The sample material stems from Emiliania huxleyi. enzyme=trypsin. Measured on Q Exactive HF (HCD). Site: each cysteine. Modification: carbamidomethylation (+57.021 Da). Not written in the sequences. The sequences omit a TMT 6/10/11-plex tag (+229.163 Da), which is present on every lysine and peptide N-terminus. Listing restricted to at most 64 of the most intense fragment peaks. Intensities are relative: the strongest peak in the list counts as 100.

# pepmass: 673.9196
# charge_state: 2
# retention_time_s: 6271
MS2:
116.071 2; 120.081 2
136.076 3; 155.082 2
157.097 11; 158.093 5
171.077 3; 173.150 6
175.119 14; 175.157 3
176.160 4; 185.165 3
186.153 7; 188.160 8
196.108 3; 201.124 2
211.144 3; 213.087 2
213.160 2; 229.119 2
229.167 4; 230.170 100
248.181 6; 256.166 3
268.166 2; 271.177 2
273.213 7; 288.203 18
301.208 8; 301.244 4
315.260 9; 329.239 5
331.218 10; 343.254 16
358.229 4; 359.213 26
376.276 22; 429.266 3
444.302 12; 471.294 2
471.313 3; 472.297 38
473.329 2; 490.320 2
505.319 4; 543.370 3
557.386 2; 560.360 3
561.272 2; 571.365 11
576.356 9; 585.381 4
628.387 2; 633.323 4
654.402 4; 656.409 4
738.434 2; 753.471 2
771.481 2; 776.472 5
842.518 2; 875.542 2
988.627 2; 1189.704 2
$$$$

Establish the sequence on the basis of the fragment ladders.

The 2+ precursor ion, m/z 673.9196, has neutral mass 1345.825 Da.

y series, read from the C-terminus, starting from water plus a proton (19.018):
y1 376.276: +357.258 = K(+229.16)
y2 505.319: +129.043 = E
y3 576.356: +71.037 = A
y5 776.472: +200.116 = perhaps L/I + S, or T + V (order unknown)
y6 875.542: +99.070 = V
y7 988.627: +113.085 = L/I
How far from the last y ion to MH+? 358.20 = E with the terminal +229.16

b ions read from the N-terminal end; the starting point is a proton (1.007):
b1 359.213: +358.206 = E with the terminal +229.16
b2 472.297: +113.084 = L/I
b3 571.365: +99.068 = V
b5 771.481: +200.116 = perhaps L/I + S, or T + V (order unknown)
b6 842.518: +71.037 = A
MH+ minus water minus the last b ion: 486.30 = perhaps E + K(+229.16) (order unknown)

These singly charged ions give only part of the sequence: ELV{200.116}AEK. Mass does not tell L from I, so L stands for either.

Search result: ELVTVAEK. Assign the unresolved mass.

TV weighs 200.116, for the gap of 200.116.
The peptide's calculated mass is 1345.822 Da.

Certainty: 0.99
Interpreted peaks:
m/z 230.170: tag ion
m/z 331.218: a(1)
m/z 359.213: b(1)
m/z 376.276: y(1)
m/z 429.266: y(6)-H2O(2+)
m/z 444.302: a(2)
m/z 472.297: b(2)
m/z 505.319: y(2)
m/z 543.370: a(3)
m/z 571.365: b(3)
m/z 576.356: y(3)
m/z 654.402: b(4)-H2O
m/z 753.471: b(5)-H2O
m/z 771.481: b(5)
m/z 776.472: y(5)
m/z 842.518: b(6)
m/z 875.542: y(6)
m/z 988.627: y(7)